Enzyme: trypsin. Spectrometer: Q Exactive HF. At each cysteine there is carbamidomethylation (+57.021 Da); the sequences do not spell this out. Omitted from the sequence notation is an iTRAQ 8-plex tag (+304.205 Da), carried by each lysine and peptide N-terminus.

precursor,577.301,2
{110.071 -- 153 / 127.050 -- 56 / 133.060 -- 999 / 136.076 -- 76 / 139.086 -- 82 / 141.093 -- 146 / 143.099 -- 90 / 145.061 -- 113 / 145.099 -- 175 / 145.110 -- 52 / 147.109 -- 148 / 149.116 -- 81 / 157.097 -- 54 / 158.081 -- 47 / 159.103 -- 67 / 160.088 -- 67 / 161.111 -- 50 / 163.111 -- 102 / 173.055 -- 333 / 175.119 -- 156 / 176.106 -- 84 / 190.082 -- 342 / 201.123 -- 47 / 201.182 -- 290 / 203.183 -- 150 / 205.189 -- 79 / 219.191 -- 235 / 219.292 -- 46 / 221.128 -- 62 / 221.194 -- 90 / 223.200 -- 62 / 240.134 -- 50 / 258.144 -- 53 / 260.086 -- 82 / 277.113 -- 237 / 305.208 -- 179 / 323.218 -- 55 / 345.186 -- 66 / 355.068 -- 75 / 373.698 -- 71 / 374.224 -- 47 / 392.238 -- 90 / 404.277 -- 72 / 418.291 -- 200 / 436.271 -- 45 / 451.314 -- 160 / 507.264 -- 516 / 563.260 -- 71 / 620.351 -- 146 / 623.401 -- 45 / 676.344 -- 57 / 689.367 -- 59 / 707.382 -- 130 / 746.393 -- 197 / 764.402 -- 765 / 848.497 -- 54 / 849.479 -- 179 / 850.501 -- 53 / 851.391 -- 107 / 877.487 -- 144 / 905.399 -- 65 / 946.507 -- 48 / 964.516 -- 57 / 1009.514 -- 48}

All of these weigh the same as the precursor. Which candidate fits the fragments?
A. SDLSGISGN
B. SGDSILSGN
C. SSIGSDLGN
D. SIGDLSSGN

Option A, SDLSGISGN.

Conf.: almost certain, 99%
Matched peaks: 127.050 = int(SG-H2O), 133.060 = y1, 145.061 = int(SG), 173.055 = y2-NH3, 190.082 = y2, 201.123 = int(LS), 240.134 = int(LSG-H2O), 258.144 = int(LSG), 260.086 = y3-NH3, 277.113 = y3, 305.208 = intact tag, 392.238 = b1, 507.264 = b2, 620.351 = b3, 689.367 = b4-H2O, 707.382 = b4, 746.393 = b5-H2O, 764.402 = b5, 877.487 = b6, 946.507 = b7-H2O, 964.516 = b7